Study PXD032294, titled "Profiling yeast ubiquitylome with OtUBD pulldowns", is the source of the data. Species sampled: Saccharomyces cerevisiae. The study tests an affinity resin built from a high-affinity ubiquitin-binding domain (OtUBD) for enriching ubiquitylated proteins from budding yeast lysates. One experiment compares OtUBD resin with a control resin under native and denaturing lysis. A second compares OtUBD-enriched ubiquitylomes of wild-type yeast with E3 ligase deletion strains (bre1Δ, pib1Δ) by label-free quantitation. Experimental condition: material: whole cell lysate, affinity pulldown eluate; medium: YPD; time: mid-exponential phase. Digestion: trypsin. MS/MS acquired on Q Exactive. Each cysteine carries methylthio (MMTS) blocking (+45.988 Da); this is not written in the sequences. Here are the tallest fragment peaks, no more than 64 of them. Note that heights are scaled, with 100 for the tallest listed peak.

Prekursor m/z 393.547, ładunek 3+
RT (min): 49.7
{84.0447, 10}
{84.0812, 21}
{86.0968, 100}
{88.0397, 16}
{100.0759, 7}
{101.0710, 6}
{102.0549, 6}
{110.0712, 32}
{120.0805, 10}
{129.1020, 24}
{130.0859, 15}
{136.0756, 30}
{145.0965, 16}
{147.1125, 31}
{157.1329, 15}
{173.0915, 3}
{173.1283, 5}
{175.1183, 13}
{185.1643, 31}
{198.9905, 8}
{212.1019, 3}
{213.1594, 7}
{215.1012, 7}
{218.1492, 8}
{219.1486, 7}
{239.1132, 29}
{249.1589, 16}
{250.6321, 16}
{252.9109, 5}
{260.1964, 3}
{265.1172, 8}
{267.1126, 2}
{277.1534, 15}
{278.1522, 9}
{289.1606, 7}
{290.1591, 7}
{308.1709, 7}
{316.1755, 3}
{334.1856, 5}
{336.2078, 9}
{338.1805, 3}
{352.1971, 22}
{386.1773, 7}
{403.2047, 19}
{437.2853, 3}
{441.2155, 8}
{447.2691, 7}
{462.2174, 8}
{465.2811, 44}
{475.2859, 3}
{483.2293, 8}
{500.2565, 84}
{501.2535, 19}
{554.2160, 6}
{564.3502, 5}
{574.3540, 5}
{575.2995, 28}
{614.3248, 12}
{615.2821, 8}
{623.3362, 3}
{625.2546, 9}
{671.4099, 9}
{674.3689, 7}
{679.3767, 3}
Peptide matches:
1. HTILVDPNNR (prob. 99%)
Mods: none
Matched intensity: 53%
Backbone bonds with an ion: 8 of 9
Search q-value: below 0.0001
Species: Saccharomyces cerevisiae
Residues whose order the peaks leave open: H1-T2
Interpreted peaks: Imm-L/I (86.0968) | y(4) (500.2565) | b(4) (465.2811) | Imm-H (110.0712) | internal LV-28 (185.1643) | b(2) (239.1132) | b(3) (352.1971) | y(3) (403.2047) | Imm-D (88.0397) | y(4)^2 (250.6321) | y(1) (175.1183) | y(5) (615.2821) | y(4)-17 (483.2293) | internal VD (215.1012) | b(4)-18 (447.2691) | internal LV (213.1594) | y(2) (289.1606) | y(3)-17 (386.1773) | b(5) (564.3502) | b(3)-18 (334.1856) | a(4) (437.2853) | b(6) (679.3767) | internal PN (212.1019)